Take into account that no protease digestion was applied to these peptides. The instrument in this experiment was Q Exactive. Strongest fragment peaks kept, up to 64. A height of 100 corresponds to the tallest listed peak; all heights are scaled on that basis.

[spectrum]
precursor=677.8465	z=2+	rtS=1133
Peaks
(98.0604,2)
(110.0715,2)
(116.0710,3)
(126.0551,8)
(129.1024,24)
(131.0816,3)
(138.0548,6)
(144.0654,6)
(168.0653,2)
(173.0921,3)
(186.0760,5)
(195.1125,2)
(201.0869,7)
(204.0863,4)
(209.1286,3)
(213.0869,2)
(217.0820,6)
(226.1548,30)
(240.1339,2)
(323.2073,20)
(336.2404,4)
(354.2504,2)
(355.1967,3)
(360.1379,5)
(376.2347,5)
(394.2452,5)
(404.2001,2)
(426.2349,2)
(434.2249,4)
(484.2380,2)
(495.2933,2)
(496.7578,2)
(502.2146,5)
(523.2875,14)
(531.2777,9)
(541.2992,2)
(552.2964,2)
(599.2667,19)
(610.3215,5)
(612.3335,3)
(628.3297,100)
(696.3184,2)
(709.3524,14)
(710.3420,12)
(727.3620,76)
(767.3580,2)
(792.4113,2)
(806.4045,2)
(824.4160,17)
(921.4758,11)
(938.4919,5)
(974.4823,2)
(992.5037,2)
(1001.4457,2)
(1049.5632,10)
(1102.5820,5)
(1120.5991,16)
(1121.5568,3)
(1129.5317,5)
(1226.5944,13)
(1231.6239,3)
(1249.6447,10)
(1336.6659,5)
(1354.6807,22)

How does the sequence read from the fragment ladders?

A precursor at m/z 677.8465 with charge 2+ means a neutral mass of 1353.678 Da.

Reading from the C-terminal end, the y series starts at water plus a proton (19.018):
y? 434.2249: +415.2071 = a gap, left open
y? 531.2777: +97.0528 = P
y? 628.3297: +97.0520 = P
y? 1001.4457: +373.1160 = a gap, left open
y? 1129.5317: +128.0860 = K
y? 1226.5944: +97.0627 = P
Mass difference, last y ion to MH+: 128.09 = K

b series, read from the N-terminus, beginning at a proton (1.007):
b2 226.1548: +225.1475 = a gap consistent with K + P
b3 354.2504: +128.0956 = K
b5 612.3335: +258.0831 = tentatively E + E
b6 727.3620: +115.0285 = D
b7 824.4160: +97.0540 = P
b8 921.4758: +97.0598 = P
b9 1049.5632: +128.0874 = K
b10 1120.5991: +71.0359 = A
b11 1249.6447: +129.0456 = E
Final b -> MH+ less water: 87.03 = S

Partial sequence: KPK(258.0831 Da)DPPKAES.

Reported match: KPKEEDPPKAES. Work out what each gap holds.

EE weighs 258.085, for the gap of 258.0831.
Calculated mass 1353.678 Da; observed 1353.678 Da.

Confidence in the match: 99%
Peaks accounted for: 628.3297 [y6], 727.3620 [b6], 226.1548 [b2], 1354.6807 [parent], 323.2073 [internal PPK], 599.2667 [internal PKEED], 824.4160 [b7], 1120.5991 [b10], 523.2875 [internal PPKAE], 709.3524 [b6-H2O], 1226.5944 [y11], 710.3420 [b6-NH3], 921.4758 [b8], 1249.6447 [b11], 1049.5632 [b9], 531.2777 [y5], 201.0869 [internal AE], 217.0820 [y2-H2O], 502.2146 [internal KEED], 610.3215 [y6-H2O], 394.2452 [internal PPKA], 1102.5820 [b10-H2O], 1129.5317 [y10], 434.2249 [y4], 336.2404 [b3-H2O], 173.0921 [internal AE-CO], 1231.6239 [b11-H2O], 612.3335 [b5], 355.1967 [internal PKE], 209.1286 [b2-NH3], 213.0869 [internal DP], 484.2380 [internal PKEE], 426.2349 [internal PKAE], 806.4045 [b7-H2O], 404.2001 [b7-NH3(2+)], 552.2964 [b10-NH3(2+)], 354.2504 [b3], 195.1125 [internal PP], 696.3184 [internal PKEEDP], 1001.4457 [y9]